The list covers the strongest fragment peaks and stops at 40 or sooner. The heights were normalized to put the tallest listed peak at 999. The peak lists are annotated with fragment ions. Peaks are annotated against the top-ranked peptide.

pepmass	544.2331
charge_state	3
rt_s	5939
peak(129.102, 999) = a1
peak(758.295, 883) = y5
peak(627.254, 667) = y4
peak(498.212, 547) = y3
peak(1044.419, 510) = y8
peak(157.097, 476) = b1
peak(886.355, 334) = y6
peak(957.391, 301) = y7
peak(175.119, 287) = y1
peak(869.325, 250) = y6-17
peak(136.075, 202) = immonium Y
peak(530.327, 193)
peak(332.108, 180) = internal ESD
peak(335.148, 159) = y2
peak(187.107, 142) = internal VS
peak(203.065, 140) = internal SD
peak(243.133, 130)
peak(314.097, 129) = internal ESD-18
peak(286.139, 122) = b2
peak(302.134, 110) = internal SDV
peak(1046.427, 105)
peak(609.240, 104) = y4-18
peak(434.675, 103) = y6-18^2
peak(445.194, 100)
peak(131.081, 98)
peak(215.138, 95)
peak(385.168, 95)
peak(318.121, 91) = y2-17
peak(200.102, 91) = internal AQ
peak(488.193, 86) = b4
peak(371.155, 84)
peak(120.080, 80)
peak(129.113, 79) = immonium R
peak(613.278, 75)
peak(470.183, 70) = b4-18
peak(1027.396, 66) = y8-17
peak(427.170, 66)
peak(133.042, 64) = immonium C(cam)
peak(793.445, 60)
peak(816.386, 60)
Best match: (carb)-LESDVSAQMEYC(cam)R (fairly high, 85%)
Mods: carbamylation on the N-terminus and carbamidomethylation on C12; Formula: C65H103N19O26S2; Calculated monoisotopic mass: 1629.6763 Da; Error: +0.7 ppm; Bond coverage: 11 of 12; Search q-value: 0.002; Neutral mass: 1629.677 Da

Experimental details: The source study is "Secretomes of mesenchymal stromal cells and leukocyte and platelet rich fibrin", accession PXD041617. Organism(s): Homo sapiens. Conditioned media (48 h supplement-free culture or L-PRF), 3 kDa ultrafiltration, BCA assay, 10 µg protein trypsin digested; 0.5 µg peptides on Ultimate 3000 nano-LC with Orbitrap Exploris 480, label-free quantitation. Sample conditions: material: L-PRF conditioned medium; extract: conditioned medium, 3 kDa ultrafiltration. For digestion, trypsin was used. These are HCD spectra.